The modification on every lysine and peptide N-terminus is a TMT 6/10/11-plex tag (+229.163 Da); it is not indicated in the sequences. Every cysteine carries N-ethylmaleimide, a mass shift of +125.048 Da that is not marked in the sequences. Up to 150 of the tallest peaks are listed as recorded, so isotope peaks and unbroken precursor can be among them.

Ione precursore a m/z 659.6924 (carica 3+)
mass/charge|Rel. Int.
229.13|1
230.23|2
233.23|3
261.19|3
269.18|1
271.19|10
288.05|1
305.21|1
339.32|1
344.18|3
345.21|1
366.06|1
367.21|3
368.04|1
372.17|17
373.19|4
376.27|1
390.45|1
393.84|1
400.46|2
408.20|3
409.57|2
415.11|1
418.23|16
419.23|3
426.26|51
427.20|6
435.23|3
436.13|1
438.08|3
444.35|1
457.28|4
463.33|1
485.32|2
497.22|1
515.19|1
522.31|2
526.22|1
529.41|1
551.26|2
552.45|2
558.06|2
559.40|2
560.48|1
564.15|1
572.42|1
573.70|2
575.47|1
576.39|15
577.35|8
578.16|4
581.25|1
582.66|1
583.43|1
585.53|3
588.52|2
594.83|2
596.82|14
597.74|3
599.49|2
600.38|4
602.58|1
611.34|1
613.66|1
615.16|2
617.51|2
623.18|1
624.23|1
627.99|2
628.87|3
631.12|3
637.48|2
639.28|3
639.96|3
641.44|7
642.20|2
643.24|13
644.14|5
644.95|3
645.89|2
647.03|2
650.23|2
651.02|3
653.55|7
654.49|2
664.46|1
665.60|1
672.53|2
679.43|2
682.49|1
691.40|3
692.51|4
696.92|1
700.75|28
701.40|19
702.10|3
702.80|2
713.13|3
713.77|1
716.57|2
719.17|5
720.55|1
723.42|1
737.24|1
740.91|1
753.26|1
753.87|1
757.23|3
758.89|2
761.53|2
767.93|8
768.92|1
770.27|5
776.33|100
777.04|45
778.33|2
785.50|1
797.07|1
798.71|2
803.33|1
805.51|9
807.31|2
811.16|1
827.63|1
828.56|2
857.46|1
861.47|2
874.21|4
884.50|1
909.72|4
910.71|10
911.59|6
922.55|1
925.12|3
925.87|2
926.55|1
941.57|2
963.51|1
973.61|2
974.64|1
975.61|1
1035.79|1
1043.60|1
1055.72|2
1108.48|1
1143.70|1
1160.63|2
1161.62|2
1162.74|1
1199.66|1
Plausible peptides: {"TLQQQINHIMDPPGR": "98%"}
Modifications: only the fixed ones | Theoretical neutral mass: 1976.0465 Da | Error: +4.5 ppm | Source protein: Phosphatidate cytidylyltransferase, mitochondrial (Tamm41, Q3TUH1) | Position in protein: 254-268 | Precursor neutral mass: 1976.055 Da | Order not fixed by the main ion series: T1-Q4, I6-N7, I9-M10, P12-R15
Marked peaks: 271.19 is y5++, 408.20 is y4-H2O, 426.26 is y4, 427.20 is y4 isotope, 596.82 is b8++, 639.28 is y11++, 776.33 is b11++, 828.56 is b5, 1055.72 is b7

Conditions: The sample under study is from Mus musculus. Cleavage enzyme: trypsin. For these measurements the instrument was LTQ Orbitrap Velos and fragmentation was done by CID. Expect fragment mass errors of up to 0.5 m/z.